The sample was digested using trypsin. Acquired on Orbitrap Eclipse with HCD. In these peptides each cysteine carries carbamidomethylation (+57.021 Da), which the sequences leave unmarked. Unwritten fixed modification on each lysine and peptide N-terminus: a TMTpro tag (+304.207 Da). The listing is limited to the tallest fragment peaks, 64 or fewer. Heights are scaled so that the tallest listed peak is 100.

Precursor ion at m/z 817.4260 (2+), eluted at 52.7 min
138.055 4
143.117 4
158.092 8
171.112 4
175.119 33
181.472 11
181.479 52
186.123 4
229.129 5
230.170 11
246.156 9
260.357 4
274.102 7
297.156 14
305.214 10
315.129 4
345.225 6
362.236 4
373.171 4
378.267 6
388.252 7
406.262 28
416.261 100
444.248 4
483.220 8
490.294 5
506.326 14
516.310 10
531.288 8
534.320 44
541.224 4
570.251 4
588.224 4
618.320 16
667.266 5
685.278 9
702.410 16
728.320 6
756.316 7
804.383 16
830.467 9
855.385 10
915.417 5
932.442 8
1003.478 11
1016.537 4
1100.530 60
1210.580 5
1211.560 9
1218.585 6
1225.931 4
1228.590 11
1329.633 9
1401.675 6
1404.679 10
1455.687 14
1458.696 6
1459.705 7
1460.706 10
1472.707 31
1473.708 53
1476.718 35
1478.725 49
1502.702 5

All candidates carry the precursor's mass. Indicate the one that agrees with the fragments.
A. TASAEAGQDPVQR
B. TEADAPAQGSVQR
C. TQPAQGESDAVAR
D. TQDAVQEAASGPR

The answer is C.

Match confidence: very strong, 99%
Annotated peaks:
y1	175.119
y2	246.156
y3	345.225
y4	416.261
y5	531.288
y6	618.320
y8	804.383
y9	932.442
y10	1003.478
y11	1100.530
y12	1228.590
b1	406.262
b2	534.320
b4	702.410
b5	830.467
b7	1016.537
b9	1218.585
y1-NH3	158.092
y2-NH3	229.129
y9-NH3	915.417
y12-H2O	1210.580
y12-NH3	1211.560
b2-H2O	516.310
a1	378.267
a2	506.326
internal-AV-CO	143.117
internal-AV	171.112
internal-GES	274.102
internal-QPA	297.156
internal-QGE	315.129
internal-SDAV	373.171
internal-PAQGE	483.220
internal-PAQGES	570.251
whole tag	305.214